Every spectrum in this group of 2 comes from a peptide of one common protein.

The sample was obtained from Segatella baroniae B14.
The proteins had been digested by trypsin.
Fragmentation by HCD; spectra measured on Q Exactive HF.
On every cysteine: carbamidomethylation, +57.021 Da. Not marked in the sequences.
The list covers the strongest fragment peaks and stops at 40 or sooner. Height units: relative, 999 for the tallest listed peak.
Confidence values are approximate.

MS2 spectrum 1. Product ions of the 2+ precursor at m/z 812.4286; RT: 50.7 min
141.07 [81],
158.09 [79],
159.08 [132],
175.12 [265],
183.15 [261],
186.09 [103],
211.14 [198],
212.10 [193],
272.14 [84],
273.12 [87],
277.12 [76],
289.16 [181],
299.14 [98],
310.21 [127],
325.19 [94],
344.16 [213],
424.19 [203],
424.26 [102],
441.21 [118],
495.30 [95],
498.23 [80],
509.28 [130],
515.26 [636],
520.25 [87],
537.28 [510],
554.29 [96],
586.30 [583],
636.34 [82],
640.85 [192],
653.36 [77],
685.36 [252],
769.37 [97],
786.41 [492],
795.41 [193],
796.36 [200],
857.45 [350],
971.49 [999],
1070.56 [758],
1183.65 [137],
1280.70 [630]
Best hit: ASANPIVNATVAPENR
Est. probability: 99%
Also possible: n/a
Assigned peaks:
- 175.12: y1
- 289.16: y2
- 515.26: y4
- 586.30: y5
- 685.36: y6
- 786.41: y7
- 857.45: y8
- 971.49: y9
- 1070.56: y10
- 1183.65: y11
- 1280.70: y12
- 640.85: y12²⁺
- 159.08: b2
- 344.16: b4
- 441.21: b5
- 554.29: b6
- 653.36: b7
- 158.09: y1-NH3
- 272.14: y2-NH3
- 498.23: y4-NH3
- 141.07: b2-H2O
- 212.10: b3-H2O
- 424.19: b5-NH3
- 636.34: b7-NH3
- 183.15: internal PI-CO
- 186.09: internal AN
- 211.14: internal PI
- 273.12: internal SAN
- 310.21: internal PIV
- 325.19: internal NPI
- 424.26: internal NPIV
- 495.30: internal PIVNA

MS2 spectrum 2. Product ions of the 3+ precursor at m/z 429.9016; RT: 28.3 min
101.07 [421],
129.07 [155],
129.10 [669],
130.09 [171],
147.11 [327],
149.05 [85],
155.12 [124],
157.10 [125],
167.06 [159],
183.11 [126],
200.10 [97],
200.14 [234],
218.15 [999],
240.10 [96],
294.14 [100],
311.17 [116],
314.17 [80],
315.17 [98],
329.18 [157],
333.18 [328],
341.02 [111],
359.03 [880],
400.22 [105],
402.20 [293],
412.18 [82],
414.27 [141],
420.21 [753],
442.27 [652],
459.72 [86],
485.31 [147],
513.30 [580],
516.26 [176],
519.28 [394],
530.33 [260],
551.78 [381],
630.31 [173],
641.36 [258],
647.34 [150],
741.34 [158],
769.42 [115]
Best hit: KAEIAQQVSN(deam)AK
Est. probability: 99%
Also possible: n/a
Assigned peaks:
- 147.11: y1
- 218.15: y2
- 333.18: y3
- 420.21: y4
- 519.28: y5
- 647.34: y6
- 200.14: b2
- 329.18: b3
- 442.27: b4
- 513.30: b5
- 641.36: b6
- 769.42: b7
- 129.10: y1-H2O
- 130.09: y1-NH3
- 402.20: y4-H2O
- 630.31: y6-NH3
- 315.17: y6-H2O²⁺
- 183.11: b2-NH3
- 311.17: b3-H2O
- 414.27: a4
- 485.31: a5
- 200.10: internal AQ
- 314.17: internal AEI
- 101.07: imm. Q

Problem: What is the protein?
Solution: Immunogenic 23 kDa lipoprotein PG3 (PBR_1942, D8DWB4).

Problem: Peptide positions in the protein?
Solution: KAEIAQQVSNAK (81-92), ASANPIVNATVAPENR (192-207).

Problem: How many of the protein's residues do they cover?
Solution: 28 of 229 residues, which is 12%.